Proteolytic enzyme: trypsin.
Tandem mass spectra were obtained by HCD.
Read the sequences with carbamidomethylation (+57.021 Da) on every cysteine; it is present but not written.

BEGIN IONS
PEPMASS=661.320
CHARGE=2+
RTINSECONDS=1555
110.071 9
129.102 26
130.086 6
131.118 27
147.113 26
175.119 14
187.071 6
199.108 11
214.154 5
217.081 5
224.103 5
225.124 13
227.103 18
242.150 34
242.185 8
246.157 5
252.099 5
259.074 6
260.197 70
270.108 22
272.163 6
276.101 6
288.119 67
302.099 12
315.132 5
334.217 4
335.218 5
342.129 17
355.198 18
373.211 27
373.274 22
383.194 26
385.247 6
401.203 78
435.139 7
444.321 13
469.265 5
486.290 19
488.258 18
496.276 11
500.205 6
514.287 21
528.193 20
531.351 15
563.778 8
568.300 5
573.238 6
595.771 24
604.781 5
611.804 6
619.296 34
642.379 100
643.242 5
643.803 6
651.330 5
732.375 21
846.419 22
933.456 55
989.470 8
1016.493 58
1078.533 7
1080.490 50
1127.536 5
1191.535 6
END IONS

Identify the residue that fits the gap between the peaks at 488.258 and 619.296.
The gap amounts to 131.038; the matching residue is methionine (M) at residue mass 131.040.

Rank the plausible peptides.
IQM[+15.9949]SNLMNQAR
Estimated confidence: 99%

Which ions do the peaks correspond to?
y9-CH4SO (1016.493), y8 (933.456), y9 (1080.490), y5 (619.296), b2 (242.150), y10-H2O 2+ (595.771), y7 (846.419), y6 (732.375), y4 (488.258), y1 (175.119), b2-NH3 (225.124), y10-NH3 (1191.535), b5-NH3 (573.238), y10 2+ (604.781), a2 (214.154), y2 (246.157)

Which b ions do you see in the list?
b2.

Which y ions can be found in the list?
y1, y2, y4, y5, y6, y7, y8, y9 and y10.